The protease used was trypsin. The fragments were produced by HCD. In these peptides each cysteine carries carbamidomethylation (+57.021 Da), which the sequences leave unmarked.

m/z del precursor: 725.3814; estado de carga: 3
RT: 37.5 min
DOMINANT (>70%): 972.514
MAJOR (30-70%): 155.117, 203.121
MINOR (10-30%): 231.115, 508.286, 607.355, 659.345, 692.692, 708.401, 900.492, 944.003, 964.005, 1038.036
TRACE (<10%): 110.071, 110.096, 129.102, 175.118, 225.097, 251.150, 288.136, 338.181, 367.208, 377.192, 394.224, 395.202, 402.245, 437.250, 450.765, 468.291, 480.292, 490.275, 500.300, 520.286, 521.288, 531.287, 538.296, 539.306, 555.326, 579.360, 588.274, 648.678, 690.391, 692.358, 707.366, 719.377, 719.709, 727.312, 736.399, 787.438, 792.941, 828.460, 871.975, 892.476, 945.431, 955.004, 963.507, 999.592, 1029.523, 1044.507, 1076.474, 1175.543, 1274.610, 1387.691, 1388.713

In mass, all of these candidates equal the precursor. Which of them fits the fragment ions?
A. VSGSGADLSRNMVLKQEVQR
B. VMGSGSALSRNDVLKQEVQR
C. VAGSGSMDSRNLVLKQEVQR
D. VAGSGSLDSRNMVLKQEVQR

VMGSGSALSRNDVLKQEVQR, listed as B. Counting the matched b and y ions gives 15 for A, 23 for B, 15 for C and 15 for D.

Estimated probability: 0.99
Peak identities:
- y1, 175.118
- y3, 402.245
- y4, 531.287
- y5, 659.345
- y6, 787.438
- y6²⁺, 394.224
- y7²⁺, 450.765
- y8, 999.592
- y8²⁺, 500.300
- y12²⁺, 736.399
- y13²⁺, 792.941
- y14²⁺, 828.460
- y15²⁺, 871.975
- y16²⁺, 900.492
- y17²⁺, 944.003
- y18²⁺, 972.514
- y18³⁺, 648.678
- y19²⁺, 1038.036
- y19³⁺, 692.358
- b2, 231.115
- b3, 288.136
- b12, 1175.543
- b12²⁺, 588.274
- b13, 1274.610
- b14, 1387.691
- y18-H2O²⁺, 963.507
- y18-NH3²⁺, 964.005
- y19-NH3²⁺, 1029.523
- a2, 203.121
- prec-H2O³⁺, 719.377
- prec-NH3³⁺, 719.709
- y19³⁺+i, 692.692